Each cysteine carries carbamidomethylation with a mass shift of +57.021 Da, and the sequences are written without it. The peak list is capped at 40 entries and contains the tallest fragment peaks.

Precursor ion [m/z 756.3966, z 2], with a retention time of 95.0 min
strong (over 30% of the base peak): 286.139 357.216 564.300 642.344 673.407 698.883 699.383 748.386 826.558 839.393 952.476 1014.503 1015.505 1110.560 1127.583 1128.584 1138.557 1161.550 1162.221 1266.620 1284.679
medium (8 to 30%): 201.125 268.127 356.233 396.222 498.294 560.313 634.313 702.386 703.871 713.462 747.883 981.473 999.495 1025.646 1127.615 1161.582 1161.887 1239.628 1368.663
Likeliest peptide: DLGVIGFDLWQVK with a sodium ion in place of a proton (+21.982 Da); the site is not settled (prob. 90%)
Annotated peaks:
- a2+, 201.125
- b3-H2O+, 268.127
- b3+, 286.139
- y3-H2O+, 356.233
- y3-NH3+, 357.216
- b5+, 498.294
- y4+, 560.313
- y9++, 564.300
- y11++, 642.344
- y5+, 673.407
- y12++, 698.883
- y12++ M+1, 699.383
- b7+, 702.386
- parent-NH3++, 747.883
- parent-NH3++ M+1, 748.386
- b8+, 839.393
- b9+, 952.476
- y8+, 1014.503
- y9-NH3+, 1110.560
- y9+, 1127.583
- y9+ M+1, 1128.584
- b10+, 1138.557
- b11+, 1266.620

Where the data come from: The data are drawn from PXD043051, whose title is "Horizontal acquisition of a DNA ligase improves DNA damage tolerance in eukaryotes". Origin (species): Adineta vaga. Conditions of this sample: material: whole animal soluble protein extract. Proteolysis was carried out with trypsin. Source instrument: timsTOF Pro.